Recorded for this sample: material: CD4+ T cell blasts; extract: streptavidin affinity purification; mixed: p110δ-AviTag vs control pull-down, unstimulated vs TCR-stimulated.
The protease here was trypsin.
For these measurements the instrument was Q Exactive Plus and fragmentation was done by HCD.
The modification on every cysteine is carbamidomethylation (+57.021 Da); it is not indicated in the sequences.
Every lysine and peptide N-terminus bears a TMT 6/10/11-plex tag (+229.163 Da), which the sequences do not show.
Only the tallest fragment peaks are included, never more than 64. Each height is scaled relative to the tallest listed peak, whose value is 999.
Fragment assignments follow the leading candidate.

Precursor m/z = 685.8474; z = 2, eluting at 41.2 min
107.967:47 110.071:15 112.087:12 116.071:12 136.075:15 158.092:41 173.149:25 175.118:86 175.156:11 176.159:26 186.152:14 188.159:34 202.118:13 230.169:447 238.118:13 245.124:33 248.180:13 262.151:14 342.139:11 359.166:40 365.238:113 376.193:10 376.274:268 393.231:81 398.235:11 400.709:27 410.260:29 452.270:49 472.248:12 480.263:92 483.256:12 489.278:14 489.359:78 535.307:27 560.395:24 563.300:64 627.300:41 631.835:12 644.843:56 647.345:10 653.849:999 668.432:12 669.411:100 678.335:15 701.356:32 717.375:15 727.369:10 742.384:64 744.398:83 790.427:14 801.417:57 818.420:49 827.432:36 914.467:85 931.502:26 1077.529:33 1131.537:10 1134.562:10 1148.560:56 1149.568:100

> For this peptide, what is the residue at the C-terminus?
Arginine (R).

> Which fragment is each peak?
* 653.849 = precursor-CH4SO^2+
* 230.169 = whole tag
* 365.238 = a1
* 480.263 = b2
* 175.118 = y1
* 914.467 = y9-CH4SO
* 744.398 = y7
* 393.231 = b1
* 563.300 = b3-CH4SO
* 818.420 = b6-CH4SO
* 452.270 = a2
* 158.092 = y1-NH3
* 627.300 = b3
* 359.166 = y3-NH3
* 827.432 = y8-CH4SO
* 245.124 = y2-NH3
* 931.502 = b7-CH4SO
* 717.375 = b5-CH4SO
* 136.075 = immonium Y
* 489.278 = y4
* 262.151 = y2
* 112.087 = immonium R-NH3
* 472.248 = y4-NH3
* 376.193 = y3
* 647.345 = y6
* 727.369 = y7-NH3

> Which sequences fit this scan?
1. YSM(ox)PGTLNSR: near certain

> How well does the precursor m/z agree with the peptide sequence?
Theoretical m/z 685.8504; mass error -4.4 ppm.

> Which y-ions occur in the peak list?
y1, y2, y3, y4, y6 and y7.

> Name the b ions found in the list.
b1, b2 and b3.